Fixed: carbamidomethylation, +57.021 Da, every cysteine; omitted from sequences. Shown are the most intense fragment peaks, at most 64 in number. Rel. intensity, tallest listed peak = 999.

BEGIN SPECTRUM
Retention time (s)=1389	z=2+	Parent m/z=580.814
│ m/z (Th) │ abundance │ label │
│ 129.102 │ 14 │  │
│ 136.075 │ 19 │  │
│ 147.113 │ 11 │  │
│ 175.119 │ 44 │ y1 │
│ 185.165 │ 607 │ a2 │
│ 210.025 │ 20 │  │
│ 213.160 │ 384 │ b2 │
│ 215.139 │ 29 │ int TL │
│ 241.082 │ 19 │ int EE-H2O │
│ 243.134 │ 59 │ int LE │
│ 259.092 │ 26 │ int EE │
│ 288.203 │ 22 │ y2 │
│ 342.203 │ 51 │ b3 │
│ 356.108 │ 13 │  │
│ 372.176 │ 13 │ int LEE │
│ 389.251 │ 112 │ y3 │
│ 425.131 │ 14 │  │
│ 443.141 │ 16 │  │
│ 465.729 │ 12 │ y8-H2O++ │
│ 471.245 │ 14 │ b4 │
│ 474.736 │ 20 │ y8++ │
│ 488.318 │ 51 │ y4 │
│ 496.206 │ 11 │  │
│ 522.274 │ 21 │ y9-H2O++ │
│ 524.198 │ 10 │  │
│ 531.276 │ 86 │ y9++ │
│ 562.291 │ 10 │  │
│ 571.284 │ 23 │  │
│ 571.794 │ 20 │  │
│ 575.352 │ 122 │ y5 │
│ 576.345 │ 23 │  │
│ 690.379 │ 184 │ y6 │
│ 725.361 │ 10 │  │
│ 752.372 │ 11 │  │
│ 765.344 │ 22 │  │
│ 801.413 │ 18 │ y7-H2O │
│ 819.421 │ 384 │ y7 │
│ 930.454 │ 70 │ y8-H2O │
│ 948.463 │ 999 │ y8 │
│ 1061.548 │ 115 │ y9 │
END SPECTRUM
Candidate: VLEEDSVTLR (confidence 99%)
Protein match: Low affinity immunoglobulin gamma Fc region receptor III-A (Fcgr4, A0A0B4J1G0)
Protein positions: 36-45
Precursor neutral mass: 1159.613 Da

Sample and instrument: The analysed material came from Mus musculus. Conditions of this sample: strain: C57BL/6N; extract: nuclear lysate immunoprecipitation. Digestion of the proteins employed trypsin. For these measurements the instrument was Orbitrap Exploris 480 and fragmentation was done by HCD.